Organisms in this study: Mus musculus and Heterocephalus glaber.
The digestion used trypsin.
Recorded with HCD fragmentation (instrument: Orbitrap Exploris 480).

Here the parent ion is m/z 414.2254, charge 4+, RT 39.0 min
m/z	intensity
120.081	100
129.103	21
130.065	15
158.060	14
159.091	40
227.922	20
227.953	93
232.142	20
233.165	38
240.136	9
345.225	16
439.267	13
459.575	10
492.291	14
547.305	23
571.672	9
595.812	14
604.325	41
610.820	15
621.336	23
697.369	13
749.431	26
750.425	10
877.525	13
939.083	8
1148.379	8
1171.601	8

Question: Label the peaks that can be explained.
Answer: 120.08 [Imm-F]; 604.33 [y10++]; 159.09 [Imm-W]; 233.17 [a2+]; 749.43 [y6+]; 547.31 [y9++]; 621.34 [y5+]; 232.14 [y2+]; 345.23 [y3+]; 595.81 [y10-NH3++]; 492.29 [y4+]; 697.37 [y11++]; 439.27 [y7++]; 877.53 [y7+]

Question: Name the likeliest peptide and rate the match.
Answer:
- FIWNSEKKEFLGR (confidence 0.99)

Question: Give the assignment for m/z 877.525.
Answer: The peak at m/z 877.525 belongs to y7+, i.e. the last 7 residues (KKEFLGR), charge 1+.

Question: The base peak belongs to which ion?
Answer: The signal at m/z 120.081 is annotated Imm-F: the immonium ion of phenylalanine.

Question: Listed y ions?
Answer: y2, y3, y4, y5, y6, y7, y9, y10 and y11.